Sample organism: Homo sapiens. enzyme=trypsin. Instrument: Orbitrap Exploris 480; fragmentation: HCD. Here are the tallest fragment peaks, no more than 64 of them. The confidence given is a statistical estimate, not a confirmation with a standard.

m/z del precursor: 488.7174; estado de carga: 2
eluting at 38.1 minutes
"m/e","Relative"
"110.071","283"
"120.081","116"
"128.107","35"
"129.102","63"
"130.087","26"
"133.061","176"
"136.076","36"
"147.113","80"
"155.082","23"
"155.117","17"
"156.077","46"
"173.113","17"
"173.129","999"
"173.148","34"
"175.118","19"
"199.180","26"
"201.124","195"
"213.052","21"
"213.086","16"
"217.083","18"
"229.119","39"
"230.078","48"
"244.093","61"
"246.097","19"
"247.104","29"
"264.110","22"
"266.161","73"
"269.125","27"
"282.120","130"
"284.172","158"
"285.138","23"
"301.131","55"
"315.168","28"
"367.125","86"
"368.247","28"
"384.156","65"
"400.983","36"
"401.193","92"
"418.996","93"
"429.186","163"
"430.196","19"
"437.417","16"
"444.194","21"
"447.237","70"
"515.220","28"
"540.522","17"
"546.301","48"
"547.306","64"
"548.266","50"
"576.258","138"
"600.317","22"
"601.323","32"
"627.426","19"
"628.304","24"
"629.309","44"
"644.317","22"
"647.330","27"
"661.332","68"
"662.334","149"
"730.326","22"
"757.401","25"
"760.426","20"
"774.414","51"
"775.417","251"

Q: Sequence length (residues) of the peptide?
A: Its length is 9 residues.

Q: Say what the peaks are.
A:
y1 +N: 133.061
y2 +N: 247.104
b3 +GSH: 282.120
b4 +F: 429.186
b5 +F: 576.258
b7 +PG: 730.326
y2-NH3: 230.078
y4-NH3: 384.156
b3-H2O: 264.110
a4: 401.193
internal PGN: 269.125
imm(H): 110.071
imm(F): 120.081

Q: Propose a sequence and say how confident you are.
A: GSHFFPGNN
Estimated probability: 98%
Also possible: n/a

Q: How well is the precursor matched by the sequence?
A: That is an error of +0.4 ppm, since the calculated m/z is 488.7172.